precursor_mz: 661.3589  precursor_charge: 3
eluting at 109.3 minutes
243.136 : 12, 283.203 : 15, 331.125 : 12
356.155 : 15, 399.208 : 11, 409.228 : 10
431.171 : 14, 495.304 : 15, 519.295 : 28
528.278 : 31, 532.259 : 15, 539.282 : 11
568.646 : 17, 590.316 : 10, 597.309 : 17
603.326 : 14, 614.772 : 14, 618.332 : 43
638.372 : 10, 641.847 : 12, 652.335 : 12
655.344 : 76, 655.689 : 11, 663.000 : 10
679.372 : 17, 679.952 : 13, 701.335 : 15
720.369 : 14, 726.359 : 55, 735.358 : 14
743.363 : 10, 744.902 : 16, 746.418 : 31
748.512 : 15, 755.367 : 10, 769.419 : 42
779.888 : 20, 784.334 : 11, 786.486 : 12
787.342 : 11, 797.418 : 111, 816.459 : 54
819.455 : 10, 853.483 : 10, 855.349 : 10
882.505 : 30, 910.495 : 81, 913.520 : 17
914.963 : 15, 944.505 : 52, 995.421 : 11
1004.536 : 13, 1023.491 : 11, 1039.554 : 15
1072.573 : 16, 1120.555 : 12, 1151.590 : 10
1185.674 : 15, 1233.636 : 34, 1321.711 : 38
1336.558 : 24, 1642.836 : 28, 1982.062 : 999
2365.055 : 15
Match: [Formyl]-RVELEAALQQAKEELAR (25%)
Peak assignments:
- y7+, 816.459
- y8+, 944.505
- y9+, 1072.573
- y10+, 1185.674
- b5+, 655.344
- b7+, 797.418
- b7++, 399.208
- b8+, 910.495
- y9-NH3++, 528.278
- y13-NH3++, 720.369
- a7+, 769.419
- a8+, 882.505
- precursor-NH3+++, 655.689
- precursor+, 1982.062

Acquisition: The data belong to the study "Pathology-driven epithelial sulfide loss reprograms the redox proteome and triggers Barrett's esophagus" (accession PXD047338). The sample comes from Homo sapiens. Conditions of this sample: material: esophageal biopsy. Digested with trypsin. Instrument = timsTOF Pro 2.